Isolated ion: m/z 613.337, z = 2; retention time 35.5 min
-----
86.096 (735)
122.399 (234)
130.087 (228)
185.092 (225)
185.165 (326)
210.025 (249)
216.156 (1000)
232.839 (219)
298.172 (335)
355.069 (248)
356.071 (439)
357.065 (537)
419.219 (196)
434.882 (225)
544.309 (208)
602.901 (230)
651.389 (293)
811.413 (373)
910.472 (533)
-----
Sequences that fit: {"TTIVC(+57.02)PFFIK": "highly likely, 90%"}
Bonds covered: 3 of 9
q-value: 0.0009
Order not shown by the fragments: T1-I3, P6-K10
Fragment annotation:
86.096	Imm-L/I
910.472	y7
811.413	y6
298.172	b3-H2O
651.389	y5
130.087	y1-NH3
185.092	b2-H2O

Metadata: The peptides result from digestion with trypsin. The data come from Q Exactive HF.